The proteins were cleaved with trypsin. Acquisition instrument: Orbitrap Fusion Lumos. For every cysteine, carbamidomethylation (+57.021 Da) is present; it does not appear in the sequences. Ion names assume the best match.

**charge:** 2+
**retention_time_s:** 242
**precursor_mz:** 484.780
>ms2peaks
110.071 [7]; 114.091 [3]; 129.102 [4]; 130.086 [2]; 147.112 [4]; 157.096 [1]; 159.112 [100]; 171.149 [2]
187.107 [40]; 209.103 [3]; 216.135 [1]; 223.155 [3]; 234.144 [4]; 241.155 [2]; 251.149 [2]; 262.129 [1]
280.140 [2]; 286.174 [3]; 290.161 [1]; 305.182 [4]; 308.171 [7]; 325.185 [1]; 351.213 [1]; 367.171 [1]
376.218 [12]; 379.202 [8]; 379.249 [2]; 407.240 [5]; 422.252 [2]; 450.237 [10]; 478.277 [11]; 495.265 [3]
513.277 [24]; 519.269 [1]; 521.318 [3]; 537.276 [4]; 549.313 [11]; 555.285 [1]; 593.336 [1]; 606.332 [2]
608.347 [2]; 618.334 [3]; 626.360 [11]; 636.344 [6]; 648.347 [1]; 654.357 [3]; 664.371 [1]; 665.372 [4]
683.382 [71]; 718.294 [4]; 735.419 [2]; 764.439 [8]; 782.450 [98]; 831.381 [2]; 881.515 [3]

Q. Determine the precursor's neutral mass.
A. Subtract 1.00728 from the m/z and multiply the result by 2: 967.545 Da.

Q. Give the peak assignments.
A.
- a2, 159.112
- y8, 782.450
- y7, 683.382
- b2, 187.107
- y5, 513.277
- y4, 376.218
- y6, 626.360
- y8-H2O, 764.439
- imm. H, 110.071
- int GLH, 308.171
- int VGLH, 407.240
- y3, 305.182
- y2, 234.144
- y7-H2O, 665.372
- y1-H2O, 129.102
- y1, 147.112
- int HA, 209.103
- int LH-CO, 223.155
- y9, 881.515
- y5-H2O, 495.265
- b3, 286.174
- y1-NH3, 130.086
- int HAA, 280.140
- b8, 735.419
- int LH, 251.149
- y6-H2O, 608.347
- int VG, 157.096
- int HAAS, 367.171
- b4-H2O, 325.185
- b6, 593.336
- b7, 664.371
- y2-H2O, 216.135

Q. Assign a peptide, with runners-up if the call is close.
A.
1) SVVGLHAASK | 99%

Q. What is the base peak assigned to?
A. The ion a2 gives the peak at m/z 159.112; it corresponds to the first 2 residues (SV), charge 1+, minus CO.

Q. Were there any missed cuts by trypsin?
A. No.

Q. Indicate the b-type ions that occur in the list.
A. b2, b3, b6, b7 and b8.

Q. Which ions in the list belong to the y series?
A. y1, y2, y3, y4, y5, y6, y7, y8 and y9.